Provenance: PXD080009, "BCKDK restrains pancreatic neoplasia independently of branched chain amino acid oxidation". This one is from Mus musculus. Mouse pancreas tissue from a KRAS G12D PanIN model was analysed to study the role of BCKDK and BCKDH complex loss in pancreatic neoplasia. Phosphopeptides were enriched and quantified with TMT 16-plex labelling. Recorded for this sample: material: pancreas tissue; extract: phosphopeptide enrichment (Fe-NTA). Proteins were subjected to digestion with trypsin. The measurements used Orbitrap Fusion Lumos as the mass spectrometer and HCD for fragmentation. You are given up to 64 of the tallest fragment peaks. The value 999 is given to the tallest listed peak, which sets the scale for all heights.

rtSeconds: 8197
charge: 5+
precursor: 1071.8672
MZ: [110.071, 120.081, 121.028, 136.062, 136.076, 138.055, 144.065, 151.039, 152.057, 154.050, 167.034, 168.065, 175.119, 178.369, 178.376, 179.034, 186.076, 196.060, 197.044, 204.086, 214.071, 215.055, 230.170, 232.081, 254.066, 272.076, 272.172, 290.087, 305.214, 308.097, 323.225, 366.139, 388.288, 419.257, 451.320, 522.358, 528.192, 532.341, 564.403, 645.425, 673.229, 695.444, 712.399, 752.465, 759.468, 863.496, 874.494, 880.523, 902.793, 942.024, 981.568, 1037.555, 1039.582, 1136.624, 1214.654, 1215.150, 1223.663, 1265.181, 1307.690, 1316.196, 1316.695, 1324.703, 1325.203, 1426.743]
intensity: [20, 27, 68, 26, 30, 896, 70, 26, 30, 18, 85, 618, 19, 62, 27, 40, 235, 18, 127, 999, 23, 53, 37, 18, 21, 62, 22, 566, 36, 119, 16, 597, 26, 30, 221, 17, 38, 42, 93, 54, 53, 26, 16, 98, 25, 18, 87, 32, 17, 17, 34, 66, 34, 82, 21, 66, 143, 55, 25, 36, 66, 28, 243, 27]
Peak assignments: 136.076 -> immonium Y; 138.055 -> HexNAc fragment oxonium; 144.065 -> HexNAc fragment oxonium; 168.065 -> HexNAc-2H2O oxonium; 186.076 -> HexNAc-H2O oxonium; 204.086 -> HexNAc oxonium; 290.087 -> NeuGc-H2O oxonium; 305.214 -> intact tag; 308.097 -> NeuGc oxonium; 366.139 -> HexHexNAc oxonium; 419.257 -> b1; 451.320 -> y1; 528.192 -> Hex2HexNAc oxonium; 532.341 -> b2; 564.403 -> y2; 645.425 -> b3; 695.444 -> y3; 752.465 -> y4; 759.468 -> b4; 863.496 -> y5-NH3; 874.494 -> b5; 880.523 -> y5; 981.568 -> y6; 1037.555 -> b6; 1136.624 -> b7; 1223.663 -> b8; 1325.203 -> Y1 2+; 1426.743 -> Y2 2+
Top candidate: [TMTpro]-NLINDYVSN[Glycan:HexNAc5Hex6NeuGc3]QTQGMIK[TMTpro]
Match probability: 90%
Alternatives: n/a
Mods: a TMTpro tag on the N-terminus, an N-glycan of composition HexNAc5Hex6NeuGc3 on N9 and a TMTpro tag on K16
Molecular formula: C203[13C]14H354N32[15N]4O115S
Precursor mass error: -0.6 ppm
Taxon: Mus musculus